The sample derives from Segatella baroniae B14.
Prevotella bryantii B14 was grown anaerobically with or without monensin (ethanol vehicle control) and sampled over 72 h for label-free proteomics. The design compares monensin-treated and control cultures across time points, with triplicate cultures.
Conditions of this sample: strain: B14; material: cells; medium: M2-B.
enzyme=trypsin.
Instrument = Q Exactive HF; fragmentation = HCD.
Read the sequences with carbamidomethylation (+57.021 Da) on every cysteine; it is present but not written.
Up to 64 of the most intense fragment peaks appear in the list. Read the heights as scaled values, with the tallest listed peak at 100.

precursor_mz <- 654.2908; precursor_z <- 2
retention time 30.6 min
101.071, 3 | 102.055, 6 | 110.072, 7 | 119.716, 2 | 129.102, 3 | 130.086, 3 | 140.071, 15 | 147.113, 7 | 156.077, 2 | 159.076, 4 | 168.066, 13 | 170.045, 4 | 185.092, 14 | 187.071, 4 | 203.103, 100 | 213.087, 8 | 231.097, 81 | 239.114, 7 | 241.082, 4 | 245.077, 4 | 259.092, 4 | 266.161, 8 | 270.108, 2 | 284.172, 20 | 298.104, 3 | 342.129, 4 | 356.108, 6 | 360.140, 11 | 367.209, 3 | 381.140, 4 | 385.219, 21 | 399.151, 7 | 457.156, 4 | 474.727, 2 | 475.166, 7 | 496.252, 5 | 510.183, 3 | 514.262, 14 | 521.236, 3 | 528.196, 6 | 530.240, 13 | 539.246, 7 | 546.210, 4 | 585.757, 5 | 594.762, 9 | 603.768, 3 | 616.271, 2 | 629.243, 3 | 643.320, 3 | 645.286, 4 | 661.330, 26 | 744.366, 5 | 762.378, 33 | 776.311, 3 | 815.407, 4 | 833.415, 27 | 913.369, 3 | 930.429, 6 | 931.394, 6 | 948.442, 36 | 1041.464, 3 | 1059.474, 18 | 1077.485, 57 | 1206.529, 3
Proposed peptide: TEEDATFETHK
Probability: 99%
Competing matches: none
Modified residues: none | Elemental formula: C55H82N14O23 | Precursor mass error: -0.5 ppm | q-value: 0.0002 | Source protein: Uncharacterized protein (PBR_2624, D8DYX9) | Organism: Segatella baroniae | Measured neutral mass: 1306.567 Da | Stretches of unproven order: none
Fragment ions: y1+ = 147.113, y2+ = 284.172, y3+ = 385.219, y4+ = 514.262, y5+ = 661.330, y6+ = 762.378, y7+ = 833.415, y8+ = 948.442, y8++ = 474.727, y9+ = 1077.485, y9++ = 539.246, y10+ = 1206.529, y10++ = 603.768, b2+ = 231.097, b3+ = 360.140, b4+ = 475.166, y1-H2O+ = 129.102, y1-NH3+ = 130.086, y2-H2O+ = 266.161, y3-H2O+ = 367.209, y4-H2O+ = 496.252, y5-H2O+ = 643.320, y6-H2O+ = 744.366, y7-H2O+ = 815.407, y8-H2O+ = 930.429, y9-H2O+ = 1059.474, y9-H2O++ = 530.240, y10-H2O++ = 594.762, b2-H2O+ = 213.087, b3-H2O+ = 342.129, b4-H2O+ = 457.156, b5-H2O+ = 528.196, b6-H2O+ = 629.243, b7-H2O+ = 776.311, a2+ = 203.103, prec-H2O++ = 645.286, DA-CO internal = 159.076, DA internal = 187.071, TH internal = 239.114, EE-H2O internal = 241.082, ED internal = 245.077, EE internal = 259.092, immonium E = 102.055, immonium H = 110.072